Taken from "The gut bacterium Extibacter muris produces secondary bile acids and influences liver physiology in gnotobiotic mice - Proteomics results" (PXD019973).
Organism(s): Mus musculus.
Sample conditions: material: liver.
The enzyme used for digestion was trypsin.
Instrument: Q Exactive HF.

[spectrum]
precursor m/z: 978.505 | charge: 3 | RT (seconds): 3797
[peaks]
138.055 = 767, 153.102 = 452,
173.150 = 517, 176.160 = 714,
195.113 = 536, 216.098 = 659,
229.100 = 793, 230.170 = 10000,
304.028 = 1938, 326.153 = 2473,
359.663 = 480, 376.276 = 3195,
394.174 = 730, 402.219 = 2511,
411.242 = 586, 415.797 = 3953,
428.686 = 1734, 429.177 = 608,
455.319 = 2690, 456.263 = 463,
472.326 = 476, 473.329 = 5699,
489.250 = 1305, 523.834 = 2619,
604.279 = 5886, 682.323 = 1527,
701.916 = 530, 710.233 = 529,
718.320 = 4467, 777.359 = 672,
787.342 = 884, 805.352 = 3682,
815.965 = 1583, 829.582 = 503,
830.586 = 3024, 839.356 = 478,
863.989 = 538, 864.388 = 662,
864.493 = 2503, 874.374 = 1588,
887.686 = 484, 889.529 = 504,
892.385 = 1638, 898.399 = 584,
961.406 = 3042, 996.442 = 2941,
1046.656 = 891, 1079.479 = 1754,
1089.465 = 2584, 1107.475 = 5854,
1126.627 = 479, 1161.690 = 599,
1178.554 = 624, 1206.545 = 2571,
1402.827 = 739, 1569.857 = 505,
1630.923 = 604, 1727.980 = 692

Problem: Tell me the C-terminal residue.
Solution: K (lysine).

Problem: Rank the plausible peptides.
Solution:
#1 [+229.1629]-GDSDNSSSQVPPMLQDTDK[+229.1629]PK[+229.1629] (confidence 0.99)

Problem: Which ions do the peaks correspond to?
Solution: y1 = 376.276; y2 = 473.329; y3 = 830.586; y3²⁺ = 415.797; y5 = 1046.656; y5²⁺ = 523.834; y6 = 1161.690; y8 = 1402.827; y8²⁺ = 701.916; y10 = 1630.923; y10²⁺ = 815.965; y11 = 1727.980; y11²⁺ = 864.493; b2 = 402.219; b3 = 489.250; b4 = 604.279; b5 = 718.320; b6 = 805.352; b7 = 892.385; b9 = 1107.475; b10 = 1206.545; y2-H2O = 455.319; b6-H2O = 787.342; b7-H2O = 874.374; b8-H2O = 961.406; b9-H2O = 1089.465; a6 = 777.359; a7 = 864.388; a9 = 1079.479; a10 = 1178.554; int. PP = 195.113; int. SQ = 216.098; int. PM = 229.100; int. PPM = 326.153; int. PPMLQD = 682.323; intact tag = 230.170

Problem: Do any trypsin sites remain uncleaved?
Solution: No missed cleavages.

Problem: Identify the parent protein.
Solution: Protein LYRIC (Mtdh, Q80WJ7), residues 524 to 544.